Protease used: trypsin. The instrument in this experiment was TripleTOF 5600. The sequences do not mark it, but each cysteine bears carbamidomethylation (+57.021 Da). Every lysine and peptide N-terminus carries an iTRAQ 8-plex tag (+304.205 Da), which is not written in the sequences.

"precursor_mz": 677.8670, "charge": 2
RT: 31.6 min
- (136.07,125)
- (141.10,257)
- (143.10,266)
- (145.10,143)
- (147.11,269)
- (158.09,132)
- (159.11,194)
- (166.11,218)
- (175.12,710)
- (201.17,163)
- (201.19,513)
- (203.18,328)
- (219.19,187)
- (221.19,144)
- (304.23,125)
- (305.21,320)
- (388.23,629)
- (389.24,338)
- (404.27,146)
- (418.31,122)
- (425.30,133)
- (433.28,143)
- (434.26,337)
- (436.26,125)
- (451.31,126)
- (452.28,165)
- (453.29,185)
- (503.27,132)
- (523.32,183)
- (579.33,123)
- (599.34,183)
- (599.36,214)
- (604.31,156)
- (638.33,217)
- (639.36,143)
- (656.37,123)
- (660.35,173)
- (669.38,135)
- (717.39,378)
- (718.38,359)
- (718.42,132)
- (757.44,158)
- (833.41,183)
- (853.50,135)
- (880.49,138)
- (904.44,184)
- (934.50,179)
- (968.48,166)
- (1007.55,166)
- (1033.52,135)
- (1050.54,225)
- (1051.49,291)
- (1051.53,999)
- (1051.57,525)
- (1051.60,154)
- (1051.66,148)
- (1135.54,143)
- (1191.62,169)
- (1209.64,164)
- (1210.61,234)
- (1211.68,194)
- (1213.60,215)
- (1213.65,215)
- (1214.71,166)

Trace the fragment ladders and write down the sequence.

Precursor record: m/z 677.8670 | charge 2+ | neutral mass 1353.719 Da.

The y series goes from the C-terminus, and its starting value is water plus a proton (19.018):
y1 175.12: +156.10 = R
y 388.23: +213.11 = a mass that would fit G + R, or N + V
y 604.31: +216.08 = a mass that would fit D + T, or E + S
y 717.39: +113.08 = L/I
From the last y ion to the whole peptide (MH+): 637.34 = a mass that would fit F + W, or M(+15.99) + W, after taking off the terminal +304.21

The b-ion series, read from the N-terminus, with a start of 1.007 (one proton):
b1 452.28: +451.27 = F with the terminal +304.21
b2 523.32: +71.04 = A

Joining the ladders at b 523.32 and y 717.39: 115.02 = D

From these steps alone: FADL{216.08}{213.11}R. L = Leu or Ile.

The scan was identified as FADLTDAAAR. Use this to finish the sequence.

216.08 = TD (calculated 216.075)
213.11 = AAA (calculated 213.111)
Whole peptide: calculated 1353.720 Da, measured 1353.719.

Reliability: almost certain
Assigned peaks:
175.12: y1
388.23: y4
604.31: y6
717.39: y7
452.28: b1
523.32: b2
305.21: intact tag